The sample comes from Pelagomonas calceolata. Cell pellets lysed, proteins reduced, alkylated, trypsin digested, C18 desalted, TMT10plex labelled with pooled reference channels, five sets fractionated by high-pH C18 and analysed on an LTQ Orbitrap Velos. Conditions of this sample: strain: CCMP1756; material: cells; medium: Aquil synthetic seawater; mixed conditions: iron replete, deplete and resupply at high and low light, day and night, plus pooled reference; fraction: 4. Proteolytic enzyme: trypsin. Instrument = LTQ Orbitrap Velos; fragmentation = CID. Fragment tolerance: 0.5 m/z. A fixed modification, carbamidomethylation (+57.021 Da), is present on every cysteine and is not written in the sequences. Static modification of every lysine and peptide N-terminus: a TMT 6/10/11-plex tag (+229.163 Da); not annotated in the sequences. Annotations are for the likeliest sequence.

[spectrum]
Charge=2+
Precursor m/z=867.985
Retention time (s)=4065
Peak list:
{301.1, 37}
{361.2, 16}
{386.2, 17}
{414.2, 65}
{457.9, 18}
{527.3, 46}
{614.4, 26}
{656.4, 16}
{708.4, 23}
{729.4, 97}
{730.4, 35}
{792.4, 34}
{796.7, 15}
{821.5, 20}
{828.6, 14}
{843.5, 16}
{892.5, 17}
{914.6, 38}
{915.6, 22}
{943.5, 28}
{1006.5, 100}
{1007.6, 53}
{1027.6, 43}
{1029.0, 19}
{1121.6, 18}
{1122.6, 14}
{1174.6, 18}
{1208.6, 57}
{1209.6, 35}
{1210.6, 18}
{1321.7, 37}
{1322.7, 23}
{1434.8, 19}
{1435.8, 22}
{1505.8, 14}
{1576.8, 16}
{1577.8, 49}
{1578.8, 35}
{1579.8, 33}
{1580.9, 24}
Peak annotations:
361.2  y3 +VSR
708.4  y6 +FAE
821.5  y7 +L
892.5  y8 +A
1006.5  y9 +N
1121.6  y10 +D
1208.6  y11 +S
1321.7  y12 +L
1434.8  y13 +L
301.1  b1 +A
414.2  b2 +L
527.3  b3 +L
614.4  b4 +S
729.4  b5 +D
843.5  b6 +N
914.6  b7 +A
1027.6  b8 +L
1174.6  b9 +F
386.2  a2
730.4  b5 isotope
915.6  b7 isotope
1007.6  y9 isotope
1122.6  y10 isotope
1209.6  y11 isotope
1322.7  y12 isotope
Assignment: ALLSDNALFAEVSR
Confidence in the match: confident, 99%
Runners-up: none close
Modifications: only the fixed ones | Chemical formula: C74[13C]4H128N19[15N]O24 | Calculated monoisotopic mass: 1733.9515 Da | Explained intensity: 71% | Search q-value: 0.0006 | Measured neutral mass: 1733.955 Da